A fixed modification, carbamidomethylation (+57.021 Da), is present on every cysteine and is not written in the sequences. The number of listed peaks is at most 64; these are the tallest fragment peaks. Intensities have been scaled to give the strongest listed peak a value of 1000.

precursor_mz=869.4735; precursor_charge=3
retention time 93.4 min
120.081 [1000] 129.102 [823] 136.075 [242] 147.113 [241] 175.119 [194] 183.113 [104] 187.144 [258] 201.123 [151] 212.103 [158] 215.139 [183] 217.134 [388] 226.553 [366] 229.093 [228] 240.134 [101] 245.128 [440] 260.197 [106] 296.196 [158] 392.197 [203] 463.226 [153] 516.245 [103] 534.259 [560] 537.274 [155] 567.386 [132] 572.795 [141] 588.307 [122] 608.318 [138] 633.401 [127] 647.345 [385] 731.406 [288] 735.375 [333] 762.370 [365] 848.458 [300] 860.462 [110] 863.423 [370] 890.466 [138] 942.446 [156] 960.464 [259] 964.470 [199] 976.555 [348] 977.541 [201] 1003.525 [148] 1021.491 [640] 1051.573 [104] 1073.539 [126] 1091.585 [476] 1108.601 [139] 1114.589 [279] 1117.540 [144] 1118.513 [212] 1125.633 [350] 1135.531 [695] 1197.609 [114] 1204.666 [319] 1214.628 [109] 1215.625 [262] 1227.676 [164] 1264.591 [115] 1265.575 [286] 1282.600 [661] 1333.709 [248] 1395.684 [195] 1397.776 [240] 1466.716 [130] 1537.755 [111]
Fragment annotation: 147.113 (y1 +K) | 260.197 (y2 +I) | 187.144 (y3^2 +I) | 633.401 (y5 +PY) | 1125.633 (y9) | 1051.573 (y18^2) | 245.128 (b2 +FP) | 392.197 (b3 +F) | 129.102 (y1-18) | 1108.601 (y9-17) | 217.134 (a2) | 120.081 (immonium F) | 136.075 (immonium Y)
Putative peptide: FPFLSANIYKDGKPFFTPYIIK
How sure: very likely
Modifications: none | Elemental formula: C131H188N26O30 | Theoretical neutral mass: 2605.3985 Da | Precursor mass error: +0.1 ppm | Explained intensity: 26% | Cleavages seen: 8 of 21 | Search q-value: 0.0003 | Protein match: 5'-nucleotidase/2',3'-cyclic phosphodiesterase-like hydrolase (Ferpe_0915, H9UBY3) | Location: 122-143

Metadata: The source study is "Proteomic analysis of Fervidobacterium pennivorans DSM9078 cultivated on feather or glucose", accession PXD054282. The sample under study is from Fervidobacterium pennivorans DSM 9078. Digestion protease: trypsin. Source instrument: Orbitrap Exploris 480.